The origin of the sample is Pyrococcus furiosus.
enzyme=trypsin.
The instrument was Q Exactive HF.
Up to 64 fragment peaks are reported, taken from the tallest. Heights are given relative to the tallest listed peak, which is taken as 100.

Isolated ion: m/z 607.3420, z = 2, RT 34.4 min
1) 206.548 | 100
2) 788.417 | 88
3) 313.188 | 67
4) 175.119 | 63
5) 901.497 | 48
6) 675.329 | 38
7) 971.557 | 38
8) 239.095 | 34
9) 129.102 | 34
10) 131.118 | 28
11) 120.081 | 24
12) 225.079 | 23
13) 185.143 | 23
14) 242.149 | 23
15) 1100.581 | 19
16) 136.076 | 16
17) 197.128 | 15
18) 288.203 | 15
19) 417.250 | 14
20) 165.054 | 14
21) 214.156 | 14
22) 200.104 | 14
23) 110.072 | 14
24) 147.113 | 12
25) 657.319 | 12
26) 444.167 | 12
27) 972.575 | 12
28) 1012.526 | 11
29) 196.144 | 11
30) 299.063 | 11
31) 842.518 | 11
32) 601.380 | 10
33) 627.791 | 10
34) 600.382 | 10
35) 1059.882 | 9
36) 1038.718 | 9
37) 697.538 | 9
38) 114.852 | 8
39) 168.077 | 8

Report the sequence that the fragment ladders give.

The precursor ion (m/z 607.3420, charge 2+) has a neutral mass of 1212.669 Da.

With water plus a proton (19.018) as the starting point, the y ladder from the C-terminus reads:
y1 175.119: +156.101 = R
y2 288.203: +113.084 = L/I
y3 417.250: +129.047 = E
y5 675.329: +258.079 = possibly E + E
y6 788.417: +113.088 = L/I
y7 901.497: +113.080 = L/I
y9 1100.581: +199.084 = perhaps A + Q (order unknown)
From the end of the y ladder to the whole peptide (MH+): 113.10 = L/I

These singly charged ions give only part of the sequence: L<gap 199.084>LL<gap 258.079>ELR. Mass does not tell L from I, so L stands for either.

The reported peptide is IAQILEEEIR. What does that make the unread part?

AQ accounts for the 199.084 gap (calc. 199.096).
EE accounts for the 258.079 gap (calc. 258.085).
The whole peptide comes to 1212.671 Da, against 1212.669 measured.

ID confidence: 99%
Labelled peaks:
y6 788.417
b3 313.188
y1 175.119
y7 901.497
y5 675.329
internal QI 242.149
y9 1100.581
y2 288.203
y3 417.250
internal QI-CO 214.156
internal AQ 200.104
y5-H2O 657.319
y8-NH3 1012.526